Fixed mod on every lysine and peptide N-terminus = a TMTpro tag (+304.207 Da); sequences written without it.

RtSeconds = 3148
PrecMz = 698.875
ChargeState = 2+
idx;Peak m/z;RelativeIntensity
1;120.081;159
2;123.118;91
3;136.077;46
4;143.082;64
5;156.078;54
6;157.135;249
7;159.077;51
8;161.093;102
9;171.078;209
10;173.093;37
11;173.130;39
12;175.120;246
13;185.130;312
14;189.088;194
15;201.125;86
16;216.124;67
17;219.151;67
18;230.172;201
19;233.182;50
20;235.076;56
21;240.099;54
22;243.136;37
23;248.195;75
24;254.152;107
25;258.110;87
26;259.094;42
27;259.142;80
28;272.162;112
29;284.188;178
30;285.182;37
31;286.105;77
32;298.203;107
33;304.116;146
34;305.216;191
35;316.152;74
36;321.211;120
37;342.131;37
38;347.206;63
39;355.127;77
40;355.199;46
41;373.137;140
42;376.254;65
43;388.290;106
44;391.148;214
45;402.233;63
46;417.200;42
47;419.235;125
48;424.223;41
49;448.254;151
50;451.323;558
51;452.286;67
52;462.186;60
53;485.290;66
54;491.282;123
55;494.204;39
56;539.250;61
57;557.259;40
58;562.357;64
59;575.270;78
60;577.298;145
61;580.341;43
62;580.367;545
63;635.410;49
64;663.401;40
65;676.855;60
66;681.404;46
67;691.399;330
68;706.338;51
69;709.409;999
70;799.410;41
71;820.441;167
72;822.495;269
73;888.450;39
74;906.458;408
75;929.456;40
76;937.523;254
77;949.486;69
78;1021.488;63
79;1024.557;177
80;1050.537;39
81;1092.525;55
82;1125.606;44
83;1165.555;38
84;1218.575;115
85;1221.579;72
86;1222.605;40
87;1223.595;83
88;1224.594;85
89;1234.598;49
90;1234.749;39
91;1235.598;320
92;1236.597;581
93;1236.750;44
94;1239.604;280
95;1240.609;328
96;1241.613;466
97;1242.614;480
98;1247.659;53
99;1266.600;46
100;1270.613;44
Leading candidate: ADSIEETATR
Reliability: good
Modifications: only the fixed ones | Calculated monoisotopic mass: 1395.7166 Da | Share of listed intensity explained: 17% | Backbone bonds with an ion: 7 of 9 | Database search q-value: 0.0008 | Taxon: Mus musculus | Order not shown by the fragments: S3-I4, A8-T9
Fragment assignments: y1 at 175.120 | y2-NH3 at 259.142 | intact tag at 305.216 | y3 at 347.206 | b1 at 376.254 | y4 at 448.254 | b2 at 491.282 | y5 at 577.298 | a4 at 663.401 | b4 at 691.399 | y6 at 706.338 | b5 at 820.441 | y8-H2O at 888.450 | y8 at 906.458 | b6 at 949.486 | y9 at 1021.488 | b7 at 1050.537

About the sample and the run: Sampled organism(s): Mus musculus. Experimental condition: run type: fraction series; material: hippocampus; fraction: 11. Digestion protease: trypsin. How were the spectra acquired? On Orbitrap Exploris 480, using HCD.